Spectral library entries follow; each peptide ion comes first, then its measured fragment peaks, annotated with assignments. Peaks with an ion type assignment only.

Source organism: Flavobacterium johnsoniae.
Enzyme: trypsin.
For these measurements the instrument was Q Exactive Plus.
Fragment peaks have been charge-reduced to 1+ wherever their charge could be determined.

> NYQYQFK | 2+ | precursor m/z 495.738
<pre>
Peak: 84.045 / 12 = immonium Q-NH3
Peak: 84.081 / 21 = immonium K-NH3
Peak: 87.056 / 10 = a1
Peak: 101.071 / 13 = immonium Q
Peak: 120.081 / 17 = immonium F
Peak: 129.102 / 71 = y1-H2O
Peak: 130.086 / 9 = y1-NH3
Peak: 136.076 / 100 = immonium Y
Peak: 147.113 / 15 = y1
Peak: 250.118 / 28 = a2
Peak: 294.180 / 8 = y2
Peak: 404.227 / 3 = y3-H2O
Peak: 405.214 / 6 = y3-NH3
Peak: 406.170 / 3 = b3
Peak: 585.303 / 12 = y4
Peak: 696.332 / 16 = y5-NH3
Peak: 713.356 / 7 = y5
</pre>
Confidence in the match: strong, 95%